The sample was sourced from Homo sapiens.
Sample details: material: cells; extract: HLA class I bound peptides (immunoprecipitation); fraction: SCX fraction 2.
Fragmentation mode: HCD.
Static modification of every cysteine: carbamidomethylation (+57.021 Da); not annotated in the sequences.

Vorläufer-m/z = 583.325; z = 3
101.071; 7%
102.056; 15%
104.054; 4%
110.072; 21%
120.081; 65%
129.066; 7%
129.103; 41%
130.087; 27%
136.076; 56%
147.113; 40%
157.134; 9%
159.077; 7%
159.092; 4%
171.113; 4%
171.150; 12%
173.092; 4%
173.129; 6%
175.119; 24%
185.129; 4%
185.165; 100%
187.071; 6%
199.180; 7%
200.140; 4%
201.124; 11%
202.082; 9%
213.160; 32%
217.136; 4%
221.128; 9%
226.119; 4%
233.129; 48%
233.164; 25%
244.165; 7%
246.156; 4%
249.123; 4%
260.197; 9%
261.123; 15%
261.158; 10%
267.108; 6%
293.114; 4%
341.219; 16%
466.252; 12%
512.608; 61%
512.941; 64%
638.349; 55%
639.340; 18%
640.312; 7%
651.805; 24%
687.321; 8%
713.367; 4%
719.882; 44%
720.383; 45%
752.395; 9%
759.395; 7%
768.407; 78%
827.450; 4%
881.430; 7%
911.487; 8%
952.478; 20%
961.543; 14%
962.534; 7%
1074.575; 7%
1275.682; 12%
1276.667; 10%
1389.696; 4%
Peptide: VLPYSNITVREESLK (fairly confident, 90%)
Modified residues: none | Elemental formula: C78H130N20O25 | Calculated monoisotopic mass: 1746.9516 Da | Protein: Msx2-interacting protein (SPEN, Q96T58) | Species: Homo sapiens | Precursor neutral mass: 1746.953 Da | Residues whose order the peaks leave open: V1-L2, S5-S13
Peak labels:
102.056,imm. E
129.103,y1-H2O
130.087,y1-NH3
136.076,imm. Y
147.113,y1
185.165,a2
213.160,b2
260.197,y2
512.608,y13 3+
512.941,y13 3+ iso1
638.349,y11 2+
719.882,y12 2+
720.383,y12 2+ iso1
768.407,y13 2+
1275.682,y11